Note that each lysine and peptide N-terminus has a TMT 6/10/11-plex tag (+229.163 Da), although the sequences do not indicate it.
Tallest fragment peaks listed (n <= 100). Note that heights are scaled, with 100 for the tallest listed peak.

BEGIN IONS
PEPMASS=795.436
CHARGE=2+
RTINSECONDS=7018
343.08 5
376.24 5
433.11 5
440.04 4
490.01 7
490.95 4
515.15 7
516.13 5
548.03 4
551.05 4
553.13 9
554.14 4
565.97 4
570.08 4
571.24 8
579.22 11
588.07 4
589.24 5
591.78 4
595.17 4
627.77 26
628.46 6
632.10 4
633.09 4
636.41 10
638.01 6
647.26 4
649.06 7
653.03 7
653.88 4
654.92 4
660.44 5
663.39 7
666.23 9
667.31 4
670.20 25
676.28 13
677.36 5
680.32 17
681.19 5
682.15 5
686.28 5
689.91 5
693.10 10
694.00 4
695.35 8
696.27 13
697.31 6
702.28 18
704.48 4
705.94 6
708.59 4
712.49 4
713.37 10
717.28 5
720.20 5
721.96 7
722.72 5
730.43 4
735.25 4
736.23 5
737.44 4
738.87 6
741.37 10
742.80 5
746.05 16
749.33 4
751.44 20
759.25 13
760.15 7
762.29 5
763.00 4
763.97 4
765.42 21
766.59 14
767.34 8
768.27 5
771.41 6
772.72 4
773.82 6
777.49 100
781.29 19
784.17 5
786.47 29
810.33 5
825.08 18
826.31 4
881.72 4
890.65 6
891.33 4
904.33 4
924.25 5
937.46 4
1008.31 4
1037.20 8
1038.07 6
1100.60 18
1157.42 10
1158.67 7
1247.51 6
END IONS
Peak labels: 433.11 y3+ +PMW | 490.01 y4+ +G | 653.03 y5+ +Y | 825.08 y7+ +GD | 924.25 y8+ +V | 1037.20 y9+ +I | 1247.51 y11+ +PI | 343.08 b1+ +I | 440.04 b2+ +P | 553.13 b3+ +I | 666.23 b4+ +I | 765.42 b5+ +V | 937.46 b7+ +GD | 1100.60 b8+ +Y | 1157.42 b9+ +G | 786.47 parent-H2O++ | 554.14 b3+ 13C | 667.31 b4+ 13C | 766.59 b5+ 13C | 1038.07 y9+ 13C
Suggested sequence: IPIIVGDYGPMW
Confidence: confident
PTMs: only the fixed ones
Formula: C74[13C]4H117N14[15N]O18S
Calculated mass: 1588.8526 Da
Intensity explained: 23%
Source protein: Sorting nexin-9 (SNX9, Q9Y5X1)
Position in protein: 232-243
Taxon: Homo sapiens

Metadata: Taxon: Homo sapiens. Conditions of this sample: strain: WM3918; material: melanoma cells; genotype: CRKL overexpression; extract: anti-V5 immunoprecipitation; multiplexed groups: V5-tagged CRKL bait (6 replicates) and untagged CRKL control (5 replicates). Digestion: trypsin. Precursors were fragmented using CID; instrument: Orbitrap Fusion Lumos. Low-resolution MS/MS; allow 0.5 m/z on fragment masses.